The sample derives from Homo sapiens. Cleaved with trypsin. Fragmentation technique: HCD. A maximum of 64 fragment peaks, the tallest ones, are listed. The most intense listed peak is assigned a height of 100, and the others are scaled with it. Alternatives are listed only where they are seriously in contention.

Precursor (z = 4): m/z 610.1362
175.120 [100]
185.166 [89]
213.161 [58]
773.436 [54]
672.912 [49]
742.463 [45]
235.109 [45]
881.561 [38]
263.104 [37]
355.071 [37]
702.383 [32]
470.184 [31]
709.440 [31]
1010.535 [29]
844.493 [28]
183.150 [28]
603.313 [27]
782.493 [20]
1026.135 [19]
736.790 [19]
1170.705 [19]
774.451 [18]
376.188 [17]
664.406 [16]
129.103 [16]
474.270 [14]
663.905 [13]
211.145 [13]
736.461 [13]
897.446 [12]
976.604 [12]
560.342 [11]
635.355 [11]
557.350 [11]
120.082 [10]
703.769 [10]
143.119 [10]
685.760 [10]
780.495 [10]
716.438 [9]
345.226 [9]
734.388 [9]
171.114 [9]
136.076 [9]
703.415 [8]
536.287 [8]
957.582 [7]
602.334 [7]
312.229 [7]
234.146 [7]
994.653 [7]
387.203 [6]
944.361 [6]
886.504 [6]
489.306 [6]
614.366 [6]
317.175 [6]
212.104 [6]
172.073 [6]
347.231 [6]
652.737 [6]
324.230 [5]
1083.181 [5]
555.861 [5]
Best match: VLVAVKRVIDYAVKIRVKPDR
Conf.: high, 90%
Other possibilities: none
Modifications: none
Mass error: +4.1 ppm
Matched intensity: 37%
Backbone bonds with an ion: 9 of 20
Protein: Electron transfer flavoprotein subunit beta (ETFB, P38117)
Taxon: Homo sapiens
Peak assignments: y1 (175.120), a2 (185.166), b2 (213.161), y11 2+ (672.912), y19 3+ (742.463), y18 3+ (709.440), b12 2+ (664.406), y11-H2O 2+ (663.905), y17 3+ (685.760), immonium Y (136.076), b3 (312.229), y3 (387.203), y5 (614.366), y16 3+ (652.737), y9 2+ (555.861)